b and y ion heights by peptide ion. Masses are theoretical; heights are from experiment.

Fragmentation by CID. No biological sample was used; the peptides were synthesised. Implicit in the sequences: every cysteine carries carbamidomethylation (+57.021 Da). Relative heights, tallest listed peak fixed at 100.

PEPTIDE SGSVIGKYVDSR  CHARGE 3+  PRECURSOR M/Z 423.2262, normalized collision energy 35
(145.061 7) b(2)
(175.119 1) y(1)
(189.093 1) y(3) 2+
(232.093 7) b(3)
(238.627 4) y(4) 2+
(262.151 38) y(2)
(315.184 2) b(7) 2+
(320.158 8) y(5) 2+
(331.161 10) b(4)
(377.178 48) y(3)
(384.206 2) y(6) 2+
(396.716 7) b(8) 2+
(412.717 69) y(7) 2+
(444.245 11) b(5)
(446.250 13) b(9) 2+
(469.259 100) y(8) 2+
(476.246 10) y(4)
(501.267 1) b(6)
(503.764 15) b(10) 2+
(518.793 31) y(9) 2+
(547.280 1) b(11) 2+
(562.309 68) y(10) 2+
(590.820 12) y(11) 2+
(629.362 4) b(7)
(639.310 7) y(5)
(767.405 1) y(6)
(792.425 9) b(8)
(824.426 1) y(7)
(891.493 1) b(9)

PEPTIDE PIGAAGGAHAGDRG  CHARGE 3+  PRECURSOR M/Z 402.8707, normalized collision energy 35
(174.087 1) y(3) 2+
(211.144 5) b(2)
(232.140 2) y(2)
(238.117 1) y(5) 2+
(268.166 1) b(3)
(306.646 4) y(6) 2+
(339.203 1) b(4)
(342.165 1) y(7) 2+
(347.167 1) y(3)
(366.693 3) b(9) 2+
(370.675 2) y(8) 2+
(404.189 1) y(4)
(410.240 1) b(5)
(430.722 1) b(11) 2+
(434.705 5) y(10) 2+
(467.261 1) b(6)
(470.223 3) y(11) 2+
(475.226 5) y(5)
(488.236 1) b(12) 2+
(498.734 100) y(12) 2+
(524.283 1) b(7)
(555.276 10) y(13) 2+
(566.286 1) b(13) 2+
(595.320 1) b(8)
(612.285 2) y(6)
(683.322 1) y(7)
(732.379 1) b(9)
(740.343 1) y(8)
(797.365 1) y(9)
(868.402 1) y(10)
(939.439 1) y(11)
(996.461 1) y(12)

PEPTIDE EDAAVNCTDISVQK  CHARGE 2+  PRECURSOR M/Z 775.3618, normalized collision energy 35
(245.077 1) b(2)
(275.171 2) y(2)
(316.114 5) b(3)
(374.240 7) y(3)
(387.151 4) b(4)
(461.272 37) y(4)
(475.734 1) y(8) 2+
(486.219 17) b(5)
(532.756 2) y(9) 2+
(574.356 18) y(5)
(582.290 4) y(10) 2+
(600.262 4) b(6)
(617.808 7) y(11) 2+
(653.327 15) y(12) 2+
(689.383 10) y(6)
(710.840 4) y(13) 2+
(760.293 16) b(7)
(790.430 13) y(7)
(861.341 4) b(8)
(950.461 21) y(8)
(976.368 30) b(9)
(1064.504 100) y(9)
(1089.452 21) b(10)
(1163.573 22) y(10)
(1176.484 4) b(11)
(1234.610 7) y(11)
(1275.552 3) b(12)
(1305.647 5) y(12)
(1403.611 6) b(13)

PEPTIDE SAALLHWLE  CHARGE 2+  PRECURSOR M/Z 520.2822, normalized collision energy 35
(148.060 5) y(1)
(159.076 5) b(2)
(230.114 11) b(3)
(261.145 3) y(2)
(297.174 1) b(6) 2+
(343.198 10) b(4)
(390.214 2) b(7) 2+
(405.729 1) y(6) 2+
(441.248 12) y(7) 2+
(446.756 33) b(8) 2+
(447.224 33) y(3)
(456.282 6) b(5)
(476.766 1) y(8) 2+
(584.283 13) y(4)
(593.341 6) b(6)
(697.367 28) y(5)
(779.420 10) b(7)
(810.451 13) y(6)
(881.488 22) y(7)
(892.504 100) b(8)
(952.525 1) y(8)

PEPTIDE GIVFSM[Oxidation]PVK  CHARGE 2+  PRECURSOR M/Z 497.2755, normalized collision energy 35
(147.113 5) y(1)
(171.113 16) b(2)
(246.181 1) y(2)
(270.181 31) b(3)
(289.154 1) y(5) 2+
(343.234 15) y(3)
(362.689 1) y(6) 2+
(412.223 93) y(7) 2+
(417.250 13) b(4)
(468.765 1) y(8) 2+
(490.269 9) y(4)
(504.282 3) b(5)
(577.301 37) y(5)
(651.317 11) b(6)
(724.370 100) y(6)
(748.370 1) b(7)
(823.438 65) y(7)
(847.438 44) b(8)

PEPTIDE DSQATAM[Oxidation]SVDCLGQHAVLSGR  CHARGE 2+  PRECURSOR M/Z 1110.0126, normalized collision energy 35
(319.172 2) y(3)
(402.162 5) b(4)
(432.257 25) y(4)
(519.296 3) y(10) 2+
(531.325 32) y(5)
(574.247 7) b(6)
(599.311 3) y(11) 2+
(602.362 35) y(6)
(656.825 8) y(12) 2+
(706.359 5) y(13) 2+
(721.282 17) b(7)
(739.421 48) y(7)
(749.875 2) y(14) 2+
(808.314 4) b(8)
(809.335 1) b(15) 2+
(823.393 10) y(15) 2+
(844.854 5) b(16) 2+
(858.911 22) y(16) 2+
(867.480 20) y(8)
(907.383 27) b(9)
(909.435 28) y(17) 2+
(924.501 62) y(9)
(944.954 48) y(18) 2+
(950.930 4) b(18) 2+
(994.446 10) b(19) 2+
(1008.983 10) y(19) 2+
(1022.410 20) b(10)
(1037.585 29) y(10)
(1052.499 79) y(20) 2+
(1182.440 3) b(11)
(1197.616 100) y(11)
(1295.524 10) b(12)
(1312.643 69) y(12)
(1352.546 3) b(13)
(1411.711 17) y(13)
(1480.604 11) b(14)
(1498.743 45) y(14)
(1617.663 30) b(15)
(1645.778 17) y(15)
(1688.700 25) b(16)
(1716.816 7) y(16)
(1787.769 31) b(17)
(1817.863 8) y(17)
(1888.900 2) y(18)
(1900.853 20) b(18)
(1987.885 6) b(19)

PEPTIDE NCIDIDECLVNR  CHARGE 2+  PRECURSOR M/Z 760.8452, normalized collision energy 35
(275.081 23) b(2)
(289.162 19) y(2)
(388.165 38) b(3)
(388.230 38) y(3)
(395.697 1) y(6) 2+
(453.211 1) y(7) 2+
(501.314 13) y(4)
(503.192 21) b(4)
(509.753 1) y(8) 2+
(567.266 1) y(9) 2+
(616.276 18) b(5)
(661.345 23) y(5)
(703.824 5) y(11) 2+
(731.303 16) b(6)
(790.388 23) y(6)
(860.345 8) b(7)
(905.415 77) y(7)
(1018.499 27) y(8)
(1020.376 7) b(8)
(1133.460 100) b(9)
(1133.526 100) y(9)
(1232.529 22) b(10)
(1246.610 51) y(10)
(1346.572 6) b(11)

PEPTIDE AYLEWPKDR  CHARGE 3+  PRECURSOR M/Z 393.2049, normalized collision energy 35
(145.577 1) y(2) 2+
(175.119 1) y(1)
(235.108 11) b(2)
(258.150 1) y(4) 2+
(290.146 1) y(2)
(348.192 2) b(3)
(351.190 2) y(5) 2+
(415.711 5) y(6) 2+
(418.241 1) y(3)
(444.734 1) b(7) 2+
(472.253 100) y(7) 2+
(477.234 1) b(4)
(502.248 1) b(8) 2+
(515.294 1) y(4)
(553.785 8) y(8) 2+
(663.314 1) b(5)
(701.373 1) y(5)
(760.366 1) b(6)
(830.416 1) y(6)

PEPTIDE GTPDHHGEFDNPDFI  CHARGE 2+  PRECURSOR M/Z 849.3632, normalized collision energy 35
(279.170 4) y(2)
(371.156 1) b(4)
(394.197 1) y(3)
(416.173 2) b(8) 2+
(491.250 20) y(4)
(508.215 4) b(5)
(595.759 4) y(10) 2+
(604.242 7) b(11) 2+
(605.293 17) y(5)
(645.274 4) b(6)
(652.768 4) b(12) 2+
(664.289 4) y(11) 2+
(702.295 6) b(7)
(710.282 49) b(13) 2+
(720.320 3) y(6)
(770.329 53) y(13) 2+
(783.816 73) b(14) 2+
(820.852 4) y(14) 2+
(831.338 100) b(8)
(867.388 3) y(7)
(978.406 5) b(9)
(996.431 1) y(8)
(1053.452 2) y(9)
(1093.433 25) b(10)
(1190.511 7) y(10)
(1207.476 31) b(11)
(1304.529 1) b(12)
(1327.570 6) y(11)
(1419.556 3) b(13)
(1442.597 2) y(12)
(1539.650 1) y(13)

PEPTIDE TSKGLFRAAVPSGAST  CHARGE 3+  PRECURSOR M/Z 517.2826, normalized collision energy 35
(159.095 1) b(3) 2+
(189.087 3) b(2)
(207.098 6) y(2)
(244.147 1) b(5) 2+
(278.135 1) y(3)
(317.182 1) b(3)
(317.682 1) b(6) 2+
(335.156 1) y(4)
(374.203 1) b(4)
(422.188 4) y(5)
(431.251 1) b(8) 2+
(458.746 2) y(10) 2+
(466.769 4) b(9) 2+
(487.287 1) b(5)
(532.280 1) y(11) 2+
(564.830 1) b(11) 2+
(608.346 3) b(12) 2+
(617.333 1) y(13) 2+
(618.309 2) y(7)
(634.356 1) b(6)
(636.857 4) b(13) 2+
(672.375 84) b(14) 2+
(681.380 1) y(14) 2+
(689.346 1) y(8)
(715.891 100) b(15) 2+
(724.896 2) y(15) 2+
(760.384 1) y(9)
(790.457 1) b(7)
(861.494 1) b(8)
(916.485 1) y(10)
(932.531 1) b(9)
(1031.600 1) b(10)
(1215.684 1) b(12)

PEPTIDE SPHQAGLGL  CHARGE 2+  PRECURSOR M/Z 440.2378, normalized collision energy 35
(132.102 7) y(1)
(185.092 2) b(2)
(189.123 59) y(2)
(261.127 1) b(5) 2+
(289.638 1) b(6) 2+
(302.207 6) y(3)
(322.151 3) b(3)
(346.180 4) b(7) 2+
(348.195 1) y(7) 2+
(359.229 10) y(4)
(374.690 17) b(8) 2+
(396.722 2) y(8) 2+
(430.266 6) y(5)
(450.210 3) b(4)
(521.247 14) b(5)
(558.325 4) y(6)
(578.268 10) b(6)
(691.352 100) b(7)
(695.383 3) y(7)
(748.374 35) b(8)
(792.436 1) y(8)

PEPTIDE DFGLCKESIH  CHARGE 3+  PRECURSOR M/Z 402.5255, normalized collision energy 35
(156.077 6) y(1)
(243.121 1) y(4) 2+
(263.103 16) b(2)
(269.161 1) y(2)
(307.169 4) y(5) 2+
(320.124 2) b(3)
(356.193 4) y(3)
(361.171 1) b(6) 2+
(387.184 10) y(6) 2+
(425.692 2) b(7) 2+
(433.208 2) b(4)
(443.726 7) y(7) 2+
(469.208 2) b(8) 2+
(472.237 100) y(8) 2+
(485.235 4) y(4)
(525.750 2) b(9) 2+
(545.771 3) y(9) 2+
(593.239 1) b(5)
(613.330 1) y(5)
(721.334 1) b(6)
(773.361 1) y(6)
(937.408 1) b(8)
(1050.492 1) b(9)